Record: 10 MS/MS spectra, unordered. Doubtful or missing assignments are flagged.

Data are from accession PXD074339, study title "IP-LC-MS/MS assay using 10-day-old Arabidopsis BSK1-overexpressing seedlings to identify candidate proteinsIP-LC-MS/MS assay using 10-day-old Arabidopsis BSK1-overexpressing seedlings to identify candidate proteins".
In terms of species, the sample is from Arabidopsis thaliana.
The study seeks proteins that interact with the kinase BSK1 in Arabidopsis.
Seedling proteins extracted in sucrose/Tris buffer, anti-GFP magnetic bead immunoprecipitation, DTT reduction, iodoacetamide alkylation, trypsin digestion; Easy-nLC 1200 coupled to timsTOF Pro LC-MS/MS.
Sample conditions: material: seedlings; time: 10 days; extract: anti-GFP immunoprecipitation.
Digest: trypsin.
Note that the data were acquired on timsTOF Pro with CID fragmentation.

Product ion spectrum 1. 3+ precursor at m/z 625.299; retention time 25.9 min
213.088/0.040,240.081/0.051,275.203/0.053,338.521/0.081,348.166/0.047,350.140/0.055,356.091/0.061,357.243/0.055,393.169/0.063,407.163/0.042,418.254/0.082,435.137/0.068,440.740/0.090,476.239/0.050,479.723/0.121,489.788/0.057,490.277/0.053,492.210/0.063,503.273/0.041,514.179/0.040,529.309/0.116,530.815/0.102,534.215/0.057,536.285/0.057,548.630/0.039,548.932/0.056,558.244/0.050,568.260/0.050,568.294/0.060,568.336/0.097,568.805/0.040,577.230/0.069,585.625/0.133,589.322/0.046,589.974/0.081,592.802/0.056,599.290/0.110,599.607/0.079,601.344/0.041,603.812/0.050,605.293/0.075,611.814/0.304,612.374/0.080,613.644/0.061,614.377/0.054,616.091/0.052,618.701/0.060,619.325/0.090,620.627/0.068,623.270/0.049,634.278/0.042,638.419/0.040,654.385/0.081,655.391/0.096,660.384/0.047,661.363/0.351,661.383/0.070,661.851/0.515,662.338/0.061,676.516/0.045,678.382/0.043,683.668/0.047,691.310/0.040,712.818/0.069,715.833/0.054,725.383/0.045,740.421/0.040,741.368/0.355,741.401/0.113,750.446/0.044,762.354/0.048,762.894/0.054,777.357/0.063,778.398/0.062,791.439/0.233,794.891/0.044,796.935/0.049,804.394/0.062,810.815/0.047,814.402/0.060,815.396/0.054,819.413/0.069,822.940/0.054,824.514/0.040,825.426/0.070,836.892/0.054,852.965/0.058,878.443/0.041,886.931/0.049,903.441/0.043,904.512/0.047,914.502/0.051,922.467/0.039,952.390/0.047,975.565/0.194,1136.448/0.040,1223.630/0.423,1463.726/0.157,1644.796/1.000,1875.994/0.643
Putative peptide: TQYC[Carbamidomethyl]VSC[Carbamidomethyl]AIHSH[Carbamidomethyl]VVR
Confidence: 65%
Not ruled out: TQYC[Carbamidomethyl]VSC[Carbamidomethyl]AIH[Carbamidomethyl]SHVVR (confidence 5%)
These differ only in where the modification sits.
Neutral mass: 1872.875 Da
Peaks accounted for (top candidate): b2-NH3 213.09 | y9(2+) 568.29 | y10(2+) 611.81 | b5-H2O 634.28 | y5 654.39 | y11(2+) 661.36 | y12(2+) 741.37 | y6 791.44 | y13-NH3(2+) 814.40 | y14(2+) 886.93 | y7 904.51 | b8-H2O 952.39 | y8 975.57 | y12-H2O 1463.73 | y13 1644.80

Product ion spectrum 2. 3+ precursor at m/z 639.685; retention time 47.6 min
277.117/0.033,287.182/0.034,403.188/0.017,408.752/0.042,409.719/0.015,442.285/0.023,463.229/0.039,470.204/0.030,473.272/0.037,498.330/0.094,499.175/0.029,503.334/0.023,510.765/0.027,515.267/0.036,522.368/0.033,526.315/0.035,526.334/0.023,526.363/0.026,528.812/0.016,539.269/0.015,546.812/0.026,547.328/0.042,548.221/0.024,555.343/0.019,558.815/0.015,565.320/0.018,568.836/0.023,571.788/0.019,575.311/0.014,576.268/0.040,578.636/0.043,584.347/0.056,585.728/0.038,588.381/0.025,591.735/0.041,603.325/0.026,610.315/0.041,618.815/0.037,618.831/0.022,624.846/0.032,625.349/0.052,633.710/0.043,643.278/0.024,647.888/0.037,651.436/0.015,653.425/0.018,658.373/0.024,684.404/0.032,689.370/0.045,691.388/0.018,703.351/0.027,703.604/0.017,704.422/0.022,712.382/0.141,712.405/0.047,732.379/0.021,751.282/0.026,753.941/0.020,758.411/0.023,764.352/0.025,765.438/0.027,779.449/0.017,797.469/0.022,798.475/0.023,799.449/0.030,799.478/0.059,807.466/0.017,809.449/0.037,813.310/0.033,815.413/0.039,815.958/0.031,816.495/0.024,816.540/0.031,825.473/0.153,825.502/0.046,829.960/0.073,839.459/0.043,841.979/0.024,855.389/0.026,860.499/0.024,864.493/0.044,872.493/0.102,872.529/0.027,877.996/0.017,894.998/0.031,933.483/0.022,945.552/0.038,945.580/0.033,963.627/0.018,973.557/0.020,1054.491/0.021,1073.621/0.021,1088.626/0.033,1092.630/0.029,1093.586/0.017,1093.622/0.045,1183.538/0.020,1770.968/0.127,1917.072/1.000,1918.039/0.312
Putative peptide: [Carbamidomethyl]-RAQLGEIFELDRATLK
Confidence: 30%
Neutral mass: 1916.033 Da
Peaks accounted for: y7(2+) 408.75 | y8(2+) 473.27 | b4 526.32 | y9(2+) 546.81 | b5-H2O 565.32 | y5 588.38 | b6 712.38 | a7 797.47 | y7-H2O 798.48 | y7-NH3 799.48 | b7-H2O 807.47 | y7 816.50 | b7 825.47 | y8 945.55 | y9 1092.63 | b15 1770.97 | prec 1917.07

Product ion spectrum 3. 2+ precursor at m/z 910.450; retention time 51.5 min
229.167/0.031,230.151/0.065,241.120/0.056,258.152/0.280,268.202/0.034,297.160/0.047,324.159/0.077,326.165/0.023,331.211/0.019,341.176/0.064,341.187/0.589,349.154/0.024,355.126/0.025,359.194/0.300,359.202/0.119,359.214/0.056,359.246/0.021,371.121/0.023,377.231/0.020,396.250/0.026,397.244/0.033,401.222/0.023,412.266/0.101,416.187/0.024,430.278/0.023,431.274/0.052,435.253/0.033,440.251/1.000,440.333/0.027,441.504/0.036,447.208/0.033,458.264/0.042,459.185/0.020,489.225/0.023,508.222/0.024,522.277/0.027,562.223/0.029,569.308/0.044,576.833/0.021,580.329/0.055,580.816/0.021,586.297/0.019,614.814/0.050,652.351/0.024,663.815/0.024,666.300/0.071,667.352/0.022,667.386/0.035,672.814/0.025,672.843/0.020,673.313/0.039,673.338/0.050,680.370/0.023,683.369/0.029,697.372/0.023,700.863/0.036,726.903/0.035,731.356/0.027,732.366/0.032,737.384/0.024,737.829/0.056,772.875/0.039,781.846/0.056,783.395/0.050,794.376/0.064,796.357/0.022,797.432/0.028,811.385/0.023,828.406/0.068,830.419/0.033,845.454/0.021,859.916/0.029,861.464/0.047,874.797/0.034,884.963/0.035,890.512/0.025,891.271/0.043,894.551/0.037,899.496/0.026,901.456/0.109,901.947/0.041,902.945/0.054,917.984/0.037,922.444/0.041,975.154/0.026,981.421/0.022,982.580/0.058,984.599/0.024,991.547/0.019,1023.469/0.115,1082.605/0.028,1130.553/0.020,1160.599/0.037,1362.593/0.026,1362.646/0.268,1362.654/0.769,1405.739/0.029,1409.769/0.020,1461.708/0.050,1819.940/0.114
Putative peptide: [Carbamidomethyl]-SLTVPELTQQMWDSK
Confidence: 25%
Neutral mass: 1818.885 Da
Peaks accounted for: a2 230.15 | b3-H2O 341.19 | b3 359.19 | b4-H2O 440.25 | b4 458.26 | y5 666.30 | y11-H2O(2+) 672.81 | y11-NH3(2+) 673.31 | y12(2+) 731.36 | y13-H2O(2+) 772.88 | b7 797.43 | prec-H2O(2+) 901.46 | prec-NH3(2+) 901.95 | y8 1023.47 | y11 1362.65 | y12 1461.71

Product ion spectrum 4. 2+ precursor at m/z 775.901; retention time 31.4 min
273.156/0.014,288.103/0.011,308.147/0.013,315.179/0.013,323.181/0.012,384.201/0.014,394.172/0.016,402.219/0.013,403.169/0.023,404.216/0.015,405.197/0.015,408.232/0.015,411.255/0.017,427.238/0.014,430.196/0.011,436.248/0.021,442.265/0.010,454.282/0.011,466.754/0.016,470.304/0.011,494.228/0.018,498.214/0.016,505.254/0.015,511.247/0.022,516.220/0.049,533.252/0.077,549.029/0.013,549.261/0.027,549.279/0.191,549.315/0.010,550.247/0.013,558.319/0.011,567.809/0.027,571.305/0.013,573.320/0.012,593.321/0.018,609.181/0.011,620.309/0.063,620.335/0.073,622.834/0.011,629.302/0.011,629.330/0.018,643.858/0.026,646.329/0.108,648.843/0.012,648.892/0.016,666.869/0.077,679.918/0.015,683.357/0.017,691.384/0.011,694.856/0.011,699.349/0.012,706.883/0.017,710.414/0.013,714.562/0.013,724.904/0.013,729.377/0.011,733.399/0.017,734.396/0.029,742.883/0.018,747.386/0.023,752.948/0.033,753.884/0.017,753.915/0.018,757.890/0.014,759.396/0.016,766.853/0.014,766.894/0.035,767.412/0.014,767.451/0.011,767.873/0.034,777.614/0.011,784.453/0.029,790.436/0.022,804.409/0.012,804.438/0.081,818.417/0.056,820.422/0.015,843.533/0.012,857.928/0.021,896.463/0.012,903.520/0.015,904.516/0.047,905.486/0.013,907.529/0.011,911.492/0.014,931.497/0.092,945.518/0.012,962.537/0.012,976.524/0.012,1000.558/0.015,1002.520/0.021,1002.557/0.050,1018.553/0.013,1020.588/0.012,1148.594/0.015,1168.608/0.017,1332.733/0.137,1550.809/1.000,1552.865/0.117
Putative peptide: no confident match
Neutral mass: 1549.787 Da

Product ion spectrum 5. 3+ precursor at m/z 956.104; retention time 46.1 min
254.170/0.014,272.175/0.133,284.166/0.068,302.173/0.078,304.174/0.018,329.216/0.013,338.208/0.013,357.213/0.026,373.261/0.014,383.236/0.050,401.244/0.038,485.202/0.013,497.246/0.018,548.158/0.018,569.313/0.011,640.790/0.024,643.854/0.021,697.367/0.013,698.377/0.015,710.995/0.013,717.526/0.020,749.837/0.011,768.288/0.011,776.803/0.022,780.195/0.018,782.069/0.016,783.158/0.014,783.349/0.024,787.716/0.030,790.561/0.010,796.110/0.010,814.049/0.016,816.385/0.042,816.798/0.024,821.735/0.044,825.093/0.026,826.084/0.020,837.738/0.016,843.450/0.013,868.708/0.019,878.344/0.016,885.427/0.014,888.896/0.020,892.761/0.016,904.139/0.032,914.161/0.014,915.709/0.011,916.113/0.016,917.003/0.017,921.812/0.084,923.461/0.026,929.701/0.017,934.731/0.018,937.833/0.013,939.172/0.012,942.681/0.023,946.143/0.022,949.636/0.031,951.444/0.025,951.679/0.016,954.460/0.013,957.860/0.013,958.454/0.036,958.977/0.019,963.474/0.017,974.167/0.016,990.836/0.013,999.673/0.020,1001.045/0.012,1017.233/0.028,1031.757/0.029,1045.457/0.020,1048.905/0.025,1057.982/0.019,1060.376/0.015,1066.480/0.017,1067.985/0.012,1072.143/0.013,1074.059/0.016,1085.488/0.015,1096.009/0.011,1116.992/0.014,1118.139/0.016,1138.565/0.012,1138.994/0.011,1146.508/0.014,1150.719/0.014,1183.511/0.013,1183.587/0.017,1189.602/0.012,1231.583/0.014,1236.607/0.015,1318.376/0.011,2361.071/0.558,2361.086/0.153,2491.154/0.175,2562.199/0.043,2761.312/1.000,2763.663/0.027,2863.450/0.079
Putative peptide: SLTVPELTQQM[Carbamidomethyl]WDSKNMMC[Carbamidomethyl]AADPR
Confidence: 15%
Not ruled out: SLTVPE[Carbamidomethyl]LTQQMWDSKNMMC[Carbamidomethyl]AADPR (confidence 10%); SLTVPELTQQMWD[Carbamidomethyl]SKNMMC[Carbamidomethyl]AADPR (confidence 5%)
These differ only in where the modification sits.
Neutral mass: 2865.290 Da
Peaks accounted for (top candidate): y2 272.18 | b3-H2O 284.17 | b3 302.17 | b4-H2O 383.24 | b4 401.24 | y11(2+) 640.79 | b21-H2O(2+) 1231.58 | y23-H2O 2761.31

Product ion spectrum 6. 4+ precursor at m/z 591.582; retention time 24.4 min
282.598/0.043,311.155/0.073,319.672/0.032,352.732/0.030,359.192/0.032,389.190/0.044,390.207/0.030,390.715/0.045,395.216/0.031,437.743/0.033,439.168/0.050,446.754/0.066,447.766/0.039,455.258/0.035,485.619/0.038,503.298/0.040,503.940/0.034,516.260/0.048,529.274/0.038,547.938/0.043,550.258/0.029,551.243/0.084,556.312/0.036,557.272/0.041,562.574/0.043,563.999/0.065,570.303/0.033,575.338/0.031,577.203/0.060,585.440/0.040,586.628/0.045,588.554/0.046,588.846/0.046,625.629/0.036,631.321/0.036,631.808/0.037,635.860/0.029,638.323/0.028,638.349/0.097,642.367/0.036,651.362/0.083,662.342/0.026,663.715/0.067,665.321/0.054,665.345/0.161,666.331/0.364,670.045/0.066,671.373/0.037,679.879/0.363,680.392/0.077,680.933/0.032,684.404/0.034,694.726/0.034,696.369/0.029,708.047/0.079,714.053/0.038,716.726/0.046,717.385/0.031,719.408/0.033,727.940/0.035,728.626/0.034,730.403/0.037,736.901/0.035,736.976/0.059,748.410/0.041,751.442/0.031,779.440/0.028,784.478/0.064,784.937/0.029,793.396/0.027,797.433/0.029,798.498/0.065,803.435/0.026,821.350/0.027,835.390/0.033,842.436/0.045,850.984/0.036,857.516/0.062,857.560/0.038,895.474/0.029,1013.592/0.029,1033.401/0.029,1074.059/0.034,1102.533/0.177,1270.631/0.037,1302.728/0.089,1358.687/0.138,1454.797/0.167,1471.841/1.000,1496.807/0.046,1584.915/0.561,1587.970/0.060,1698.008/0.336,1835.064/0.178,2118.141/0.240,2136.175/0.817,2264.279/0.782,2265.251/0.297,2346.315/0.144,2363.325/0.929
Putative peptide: VKEGDHIIIGQC[Carbamidomethyl]RPLSK[Carbamidomethyl]TVR
Confidence: 20%
Not ruled out: VKEGDHLIIGQC[Carbamidomethyl]RPLSK[Carbamidomethyl]TVR (confidence 20%)
I/L variants: identical fragment masses.
Neutral mass: 2362.299 Da
Peaks accounted for (top candidate): b7(2+) 390.21 | b8-H2O(2+) 437.74 | b8(2+) 446.75 | b9(2+) 503.30 | b5 529.27 | y10-H2O(2+) 642.37 | y10(2+) 651.36 | b17(3+) 663.72 | b6 666.33 | y11-NH3(2+) 671.37 | y11(2+) 679.88 | b19(3+) 730.40 | y7 857.52 | y12-NH3 1454.80 | y12 1471.84 | y13 1584.92 | y14 1698.01 | y15 1835.06 | y18-H2O 2118.14 | y18 2136.18 | y19 2264.28 | prec 2363.33

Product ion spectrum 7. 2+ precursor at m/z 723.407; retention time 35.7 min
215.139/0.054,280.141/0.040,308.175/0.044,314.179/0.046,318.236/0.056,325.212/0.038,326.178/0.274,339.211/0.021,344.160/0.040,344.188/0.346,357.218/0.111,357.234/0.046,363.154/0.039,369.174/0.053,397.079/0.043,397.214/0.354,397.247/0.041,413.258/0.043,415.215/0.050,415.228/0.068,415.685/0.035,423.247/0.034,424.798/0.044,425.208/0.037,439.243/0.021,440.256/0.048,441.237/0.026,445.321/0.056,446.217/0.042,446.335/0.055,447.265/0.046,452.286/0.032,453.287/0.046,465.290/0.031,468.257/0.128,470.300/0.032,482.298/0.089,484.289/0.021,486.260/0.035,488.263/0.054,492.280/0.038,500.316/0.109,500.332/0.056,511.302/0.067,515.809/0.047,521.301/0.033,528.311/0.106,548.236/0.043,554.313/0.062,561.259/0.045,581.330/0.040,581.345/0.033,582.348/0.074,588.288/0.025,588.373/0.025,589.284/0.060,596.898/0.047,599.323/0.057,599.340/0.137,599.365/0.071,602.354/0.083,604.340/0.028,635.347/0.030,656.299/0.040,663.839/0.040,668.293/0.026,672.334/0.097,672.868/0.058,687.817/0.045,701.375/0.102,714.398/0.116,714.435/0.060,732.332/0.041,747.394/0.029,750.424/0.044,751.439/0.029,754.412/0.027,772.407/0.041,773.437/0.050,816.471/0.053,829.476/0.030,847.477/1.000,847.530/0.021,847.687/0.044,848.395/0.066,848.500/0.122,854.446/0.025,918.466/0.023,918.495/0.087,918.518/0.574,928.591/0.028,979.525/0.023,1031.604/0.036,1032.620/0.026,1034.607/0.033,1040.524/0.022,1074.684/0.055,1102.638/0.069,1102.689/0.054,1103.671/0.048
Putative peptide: EITALAPSSMK[Carbamidomethyl]IK
Confidence: 55%
Not ruled out: EITALAPSSM[Carbamidomethyl]KIK (confidence 15%); EITALAPSSMKIK[Carbamidomethyl] (confidence 5%)
These differ only in where the modification sits.
Neutral mass: 1444.799 Da
Peaks accounted for (top candidate): a2 215.14 | b3-H2O 326.18 | b3 344.19 | internal TALA 357.22 | b4-H2O 397.21 | b4 415.22 | y7-H2O(2+) 415.23 | y3 445.32 | a5 500.32 | b5 528.31 | b6-H2O 581.33 | internal PSSMK[Carbamidomethyl] 588.29 | b6 599.34 | y11(2+) 602.35 | internal PSSMK[Carbamidomethyl]I 701.38 | prec-H2O(2+) 714.40 | y6 750.42 | y7-H2O 829.48 | y7 847.48 | y8 918.52 | y9 1031.60 | y10 1102.64

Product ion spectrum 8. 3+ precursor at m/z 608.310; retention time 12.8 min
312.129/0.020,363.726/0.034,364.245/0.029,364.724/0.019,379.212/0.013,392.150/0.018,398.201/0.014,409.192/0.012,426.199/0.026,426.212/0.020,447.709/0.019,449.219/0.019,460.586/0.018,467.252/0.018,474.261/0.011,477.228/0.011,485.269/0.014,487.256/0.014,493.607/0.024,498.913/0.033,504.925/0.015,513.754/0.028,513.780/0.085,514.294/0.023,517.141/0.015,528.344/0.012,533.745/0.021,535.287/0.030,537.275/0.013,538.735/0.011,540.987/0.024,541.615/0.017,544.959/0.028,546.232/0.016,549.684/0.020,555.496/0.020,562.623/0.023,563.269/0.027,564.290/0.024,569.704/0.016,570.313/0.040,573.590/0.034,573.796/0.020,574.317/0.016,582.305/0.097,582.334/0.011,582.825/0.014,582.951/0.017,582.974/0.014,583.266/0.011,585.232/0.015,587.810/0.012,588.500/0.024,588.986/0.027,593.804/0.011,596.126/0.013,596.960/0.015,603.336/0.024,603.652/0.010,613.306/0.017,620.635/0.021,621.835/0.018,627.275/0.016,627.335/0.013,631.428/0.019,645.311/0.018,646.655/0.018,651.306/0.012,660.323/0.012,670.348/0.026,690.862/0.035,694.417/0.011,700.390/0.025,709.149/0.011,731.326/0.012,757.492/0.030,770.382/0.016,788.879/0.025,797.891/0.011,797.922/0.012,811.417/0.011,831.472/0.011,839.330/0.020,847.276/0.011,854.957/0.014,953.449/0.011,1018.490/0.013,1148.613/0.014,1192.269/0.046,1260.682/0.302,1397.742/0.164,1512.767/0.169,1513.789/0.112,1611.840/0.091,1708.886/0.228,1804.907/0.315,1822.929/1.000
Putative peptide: NPVDHPHGGGEGRAPIGR
Confidence: 90%
Modifications: none
Neutral mass: 1821.908 Da
Termini: one end was not made by the enzyme
Peaks accounted for: y7(2+) 363.73 | b4 426.20 | b9-NH3(2+) 447.71 | internal PVDH 449.22 | y10(2+) 485.27 | y15(3+) 504.93 | y11(2+) 513.78 | b5-NH3 546.23 | b5 563.27 | y12-NH3(2+) 573.80 | y12(2+) 582.31 | y13-H2O(2+) 621.84 | b6 660.32 | y14-NH3(2+) 690.86 | b15-NH3(2+) 731.33 | y16-NH3(2+) 797.89 | y17(2+) 854.96 | y13 1260.68 | y14 1397.74 | y15 1512.77 | y16 1611.84 | y17 1708.89 | prec 1822.93

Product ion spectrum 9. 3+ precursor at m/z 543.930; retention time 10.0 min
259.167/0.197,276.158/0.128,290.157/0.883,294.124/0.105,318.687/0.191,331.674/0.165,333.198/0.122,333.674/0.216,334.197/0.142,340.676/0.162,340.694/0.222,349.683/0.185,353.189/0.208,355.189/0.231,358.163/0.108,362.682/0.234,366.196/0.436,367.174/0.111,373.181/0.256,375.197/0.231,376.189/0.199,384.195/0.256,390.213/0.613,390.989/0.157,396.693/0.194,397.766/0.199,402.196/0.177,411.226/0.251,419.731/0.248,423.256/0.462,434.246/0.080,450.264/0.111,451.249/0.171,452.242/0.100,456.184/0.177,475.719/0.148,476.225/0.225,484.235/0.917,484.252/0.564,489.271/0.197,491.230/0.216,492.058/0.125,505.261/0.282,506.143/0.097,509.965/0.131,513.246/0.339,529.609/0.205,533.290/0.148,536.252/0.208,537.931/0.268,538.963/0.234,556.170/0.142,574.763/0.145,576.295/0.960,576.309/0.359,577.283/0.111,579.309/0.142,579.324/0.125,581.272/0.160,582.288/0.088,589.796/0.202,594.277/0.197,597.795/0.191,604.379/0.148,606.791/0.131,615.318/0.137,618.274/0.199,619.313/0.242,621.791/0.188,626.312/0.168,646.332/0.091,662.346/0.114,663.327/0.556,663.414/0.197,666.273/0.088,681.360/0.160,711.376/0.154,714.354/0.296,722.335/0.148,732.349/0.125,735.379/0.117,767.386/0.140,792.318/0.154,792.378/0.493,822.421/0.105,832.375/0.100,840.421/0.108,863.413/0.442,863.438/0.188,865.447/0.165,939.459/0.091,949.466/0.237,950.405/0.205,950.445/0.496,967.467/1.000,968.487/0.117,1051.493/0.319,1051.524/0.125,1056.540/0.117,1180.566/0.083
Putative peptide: [Carbamidomethyl]-KAGHQTSAESWGTGR
Confidence: 30%
Not ruled out: KAGH[Carbamidomethyl]QTSAESWGTGR (confidence 20%); K[Carbamidomethyl]AGHQTSAESWGTGR (confidence 20%)
These differ only in where the modification sits.
Neutral mass: 1628.768 Da
Peaks accounted for (top candidate): b5(2+) 290.16 | b6-H2O(2+) 331.67 | b6(2+) 340.68 | internal HQT 367.17 | y4-NH3 373.18 | b7-H2O(2+) 375.20 | b7(2+) 384.20 | y4 390.21 | y7(2+) 396.69 | b4 451.25 | y9(2+) 475.72 | b9(2+) 484.24 | prec-H2O(3+) 537.93 | y5 576.30 | b5 579.31 | y11-H2O(2+) 581.27 | b6-H2O 662.35 | y6 663.33 | b7 767.39 | y7 792.38 | y8 863.41 | b9-H2O 949.47 | y9 950.45 | b9 967.47 | y10 1051.49

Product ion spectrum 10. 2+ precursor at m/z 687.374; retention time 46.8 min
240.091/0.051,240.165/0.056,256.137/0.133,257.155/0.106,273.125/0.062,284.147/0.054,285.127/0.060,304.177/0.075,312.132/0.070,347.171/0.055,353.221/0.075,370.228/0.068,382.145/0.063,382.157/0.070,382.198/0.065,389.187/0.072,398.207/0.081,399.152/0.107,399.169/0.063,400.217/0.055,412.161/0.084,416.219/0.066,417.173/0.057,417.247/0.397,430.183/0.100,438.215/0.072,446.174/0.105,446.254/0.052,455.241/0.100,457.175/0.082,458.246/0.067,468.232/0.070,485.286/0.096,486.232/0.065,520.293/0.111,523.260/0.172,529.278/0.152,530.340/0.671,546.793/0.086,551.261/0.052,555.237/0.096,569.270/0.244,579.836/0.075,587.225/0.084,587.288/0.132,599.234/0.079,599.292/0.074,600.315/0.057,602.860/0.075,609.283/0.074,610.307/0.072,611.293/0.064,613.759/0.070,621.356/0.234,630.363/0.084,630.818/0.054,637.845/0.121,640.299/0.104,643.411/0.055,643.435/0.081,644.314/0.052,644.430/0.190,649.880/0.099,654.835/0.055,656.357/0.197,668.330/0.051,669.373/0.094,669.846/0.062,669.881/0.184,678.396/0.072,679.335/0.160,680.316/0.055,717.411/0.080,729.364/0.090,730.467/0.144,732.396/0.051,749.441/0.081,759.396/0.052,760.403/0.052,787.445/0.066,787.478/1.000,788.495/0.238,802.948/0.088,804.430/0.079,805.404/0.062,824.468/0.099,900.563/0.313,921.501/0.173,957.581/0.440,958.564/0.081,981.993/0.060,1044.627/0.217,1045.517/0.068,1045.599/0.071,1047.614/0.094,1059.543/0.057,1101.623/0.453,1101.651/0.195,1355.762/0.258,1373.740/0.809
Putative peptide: GGGTGSGLGSLLLER
Confidence: 99%
Modifications: none
Neutral mass: 1372.733 Da
Termini: one end was not made by the enzyme
Peaks accounted for: b4 273.13 | b5-H2O 312.13 | b6-H2O 399.17 | y3-NH3 400.22 | b6 417.17 | y3 417.25 | y4 530.34 | b8-H2O 569.27 | b8 587.29 | y13-H2O(2+) 621.36 | y13(2+) 630.36 | y5 643.41 | b9 644.31 | y6 730.47 | y7 787.48 | y8 900.56 | y9 957.58 | y10 1044.63 | y11 1101.62